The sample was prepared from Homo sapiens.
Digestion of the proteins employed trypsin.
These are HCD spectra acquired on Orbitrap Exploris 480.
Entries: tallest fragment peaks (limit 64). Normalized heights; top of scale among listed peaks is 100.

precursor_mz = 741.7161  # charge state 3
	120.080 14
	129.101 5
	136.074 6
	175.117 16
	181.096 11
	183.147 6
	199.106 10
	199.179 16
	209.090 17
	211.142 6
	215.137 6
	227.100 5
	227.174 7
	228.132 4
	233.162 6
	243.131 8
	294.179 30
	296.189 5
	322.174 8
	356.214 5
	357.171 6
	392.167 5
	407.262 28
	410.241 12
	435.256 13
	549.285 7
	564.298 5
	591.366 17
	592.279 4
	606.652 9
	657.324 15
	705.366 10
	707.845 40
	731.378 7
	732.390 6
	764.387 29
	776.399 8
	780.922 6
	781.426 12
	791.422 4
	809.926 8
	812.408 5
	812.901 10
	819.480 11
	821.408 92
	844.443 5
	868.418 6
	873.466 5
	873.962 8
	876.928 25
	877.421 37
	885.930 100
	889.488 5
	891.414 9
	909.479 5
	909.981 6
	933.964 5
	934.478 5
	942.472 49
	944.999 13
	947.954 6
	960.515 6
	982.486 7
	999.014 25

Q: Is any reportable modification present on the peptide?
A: Nope.

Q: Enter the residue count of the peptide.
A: 18 residues long.

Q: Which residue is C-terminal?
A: Arginine [R].

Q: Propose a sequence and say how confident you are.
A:
1. EPLLENLTSEYDLDLFRR: 0.99

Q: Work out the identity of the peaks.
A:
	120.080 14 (imm F)
	129.101 5 (?)
	136.074 6 (imm Y)
	175.117 16 (y1+)
	181.096 11 (?)
	183.147 6 (int. PL-CO)
	199.106 10 (a2+)
	199.179 16 (int. LL-CO)
	209.090 17 (b2-H2O+)
	211.142 6 (int. PL)
	215.137 6 (int. LT)
	227.100 5 (b2+)
	227.174 7 (int. LL)
	228.132 4 (int. NL)
	233.162 6 (?)
	243.131 8 (int. LE)
	294.179 30 (?)
	296.189 5 (y4++)
	322.174 8 (b3-H2O+)
	356.214 5 (int. LLE)
	357.171 6 (int. LEN)
	392.167 5 (?)
	407.262 28 (?)
	410.241 12 (y6++)
	435.256 13 (b4-H2O+)
	549.285 7 (y8++)
	564.298 5 (b5-H2O+)
	591.366 17 (y4+)
	592.279 4 (?)
	606.652 9 (?)
	657.324 15 (y10++)
	705.366 10 (?)
	707.845 40 (y11++)
	731.378 7 (?)
	732.390 6 (?)
	764.387 29 (y12++)
	776.399 8 (?)
	780.922 6 (?)
	781.426 12 (?)
	791.422 4 (b7-H2O+)
	809.926 8 (?)
	812.408 5 (y13-H2O++)
	812.901 10 (y13-NH3++)
	819.480 11 (y6+)
	821.408 92 (y13++)
	844.443 5 (?)
	868.418 6 (?)
	873.466 5 (?)
	873.962 8 (?)
	876.928 25 (y14-H2O++)
	877.421 37 (y14-NH3++)
	885.930 100 (y14++)
	889.488 5 (?)
	891.414 9 (?)
	909.479 5 (?)
	909.981 6 (?)
	933.964 5 (y15-NH3++)
	934.478 5 (?)
	942.472 49 (y15++)
	944.999 13 (?)
	947.954 6 (?)
	960.515 6 (?)
	982.486 7 (?)
	999.014 25 (y16++)
Probable second peptide in the scan: VRPGETLLIHSGSGGVGQAAIAIALSLGC(+57.02)R, 4+, precursor 740.91. Ions: y3+ 392.17, y5+ 592.28, y6+ 705.37, y7+ 776.40, y8+ 889.49, y9+ 960.52